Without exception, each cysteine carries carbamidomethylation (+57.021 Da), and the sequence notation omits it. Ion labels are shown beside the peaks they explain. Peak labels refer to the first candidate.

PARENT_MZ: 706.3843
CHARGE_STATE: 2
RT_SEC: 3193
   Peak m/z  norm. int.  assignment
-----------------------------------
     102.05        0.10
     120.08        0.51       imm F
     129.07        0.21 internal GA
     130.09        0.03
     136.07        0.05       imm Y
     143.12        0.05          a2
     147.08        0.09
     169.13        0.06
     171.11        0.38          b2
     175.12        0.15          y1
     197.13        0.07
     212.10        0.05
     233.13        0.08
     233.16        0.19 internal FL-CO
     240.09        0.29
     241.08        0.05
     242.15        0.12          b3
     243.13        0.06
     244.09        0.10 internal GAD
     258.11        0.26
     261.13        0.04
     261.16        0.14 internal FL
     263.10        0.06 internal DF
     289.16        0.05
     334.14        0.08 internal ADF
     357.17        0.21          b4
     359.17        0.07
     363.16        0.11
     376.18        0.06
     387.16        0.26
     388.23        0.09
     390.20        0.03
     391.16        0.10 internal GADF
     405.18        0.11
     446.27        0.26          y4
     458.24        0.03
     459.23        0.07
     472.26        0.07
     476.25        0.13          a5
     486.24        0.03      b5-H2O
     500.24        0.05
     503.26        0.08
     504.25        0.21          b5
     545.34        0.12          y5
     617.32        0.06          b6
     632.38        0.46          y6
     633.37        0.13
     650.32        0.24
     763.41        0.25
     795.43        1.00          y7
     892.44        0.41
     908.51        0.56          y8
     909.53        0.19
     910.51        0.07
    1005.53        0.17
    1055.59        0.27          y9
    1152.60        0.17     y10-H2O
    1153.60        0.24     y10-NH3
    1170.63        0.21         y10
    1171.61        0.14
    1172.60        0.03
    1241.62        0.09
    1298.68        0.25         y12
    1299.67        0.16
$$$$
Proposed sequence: IGADFLYSVGTLR (0.99)
PTMs: none | Intensity explained: 60% | Cleavages seen: 10 of 12 | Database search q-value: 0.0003 | Source protein: Elongation factor G (fusA, P80868) | Residues: 140-152 | Species: Bacillus subtilis | Measured neutral mass: 1410.754 Da | Order not shown by the fragments: G10-L12
Looks chimeric with: EQFIEIFDVNR (2+), giving 258.11 b2, 289.16 y2, 388.23 y3, 405.18 b3, 650.32 y5, 763.41 y6, 1005.53 y8

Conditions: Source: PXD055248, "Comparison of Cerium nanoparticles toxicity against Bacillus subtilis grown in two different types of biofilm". The origin of the sample is Bacillus subtilis. Cell pellets lysed in urea/CTAB buffer, proteins embedded in photopolymerised polyacrylamide plugs, reduced, alkylated, in-gel trypsin digestion; nanoLC C18 (nanoACQUITY) coupled to Q Exactive Plus, positive mode, top-10 data-dependent HCD. Experimental condition: strain: NCIB3610. Proteolytic enzyme: trypsin.